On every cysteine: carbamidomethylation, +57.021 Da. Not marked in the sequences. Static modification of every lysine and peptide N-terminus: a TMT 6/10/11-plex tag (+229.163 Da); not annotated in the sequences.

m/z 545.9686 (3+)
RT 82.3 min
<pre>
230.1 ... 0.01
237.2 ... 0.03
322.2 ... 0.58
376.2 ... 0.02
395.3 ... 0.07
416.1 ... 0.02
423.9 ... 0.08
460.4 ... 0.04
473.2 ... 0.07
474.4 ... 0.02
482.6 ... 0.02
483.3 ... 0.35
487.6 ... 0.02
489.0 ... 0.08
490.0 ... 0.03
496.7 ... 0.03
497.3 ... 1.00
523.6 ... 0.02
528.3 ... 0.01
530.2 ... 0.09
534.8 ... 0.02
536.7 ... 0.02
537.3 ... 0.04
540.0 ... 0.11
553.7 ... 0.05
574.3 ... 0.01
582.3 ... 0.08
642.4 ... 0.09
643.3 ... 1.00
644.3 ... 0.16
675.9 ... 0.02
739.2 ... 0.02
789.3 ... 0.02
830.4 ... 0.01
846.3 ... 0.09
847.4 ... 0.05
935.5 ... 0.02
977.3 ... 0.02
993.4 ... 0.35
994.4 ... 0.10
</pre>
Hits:
#1 LSTEADTDTPK 0.80
#2 PTCANGYPAVK 0.05
Another sequence also explains some of the peaks.
Observed mass: 1634.884 Da
Assignments (first sequence): 237.2 -> y2 2+; 376.2 -> y1; 423.9 -> b6 2+; 473.2 -> y2; 489.0 -> y7 2+; 540.0 -> prec-H2O 3+; 582.3 -> b9 2+; 642.4 -> b4-H2O; 846.3 -> b6; 847.4 -> b6 isotope

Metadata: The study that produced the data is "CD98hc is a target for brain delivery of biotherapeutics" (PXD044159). The biological source of the sample is Homo sapiens. Proteins were proteolysed with trypsin. Setup: Orbitrap Fusion, CID. Expect fragment mass errors of up to 0.5 m/z.